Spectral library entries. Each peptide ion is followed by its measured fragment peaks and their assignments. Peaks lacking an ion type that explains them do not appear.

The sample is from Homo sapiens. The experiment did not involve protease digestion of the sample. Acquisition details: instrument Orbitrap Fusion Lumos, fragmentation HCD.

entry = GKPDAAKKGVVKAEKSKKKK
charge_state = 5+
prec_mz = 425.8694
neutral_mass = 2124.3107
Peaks
- 946.607=3 y8+
- 729.478=4 y13++
- 665.431=8 y12++
- 656.930=3 y12-H2O++ isotope
- 656.427=3 y12-H2O++
- 618.430=3 y5+
- 615.054=9 y17+++
- 587.388=3 y10++
- 577.047=5 y16+++ isotope
- 576.711=3 y16+++
- 537.853=4 y9++
- 529.352=3 y14+++
- 473.806=4 y8++
- 464.800=2 y8-H2O++
- 398.203=2 b4+
- 275.208=2 y2+
- 257.197=5 y2-H2O+
- 186.124=9 b2+
- 169.097=4 b2-NH3+
- 147.113=4 y1+
- 130.086=3 y1-NH3+
- 129.102=100 y1-H2O+
Assignment confidence: almost certain, 99%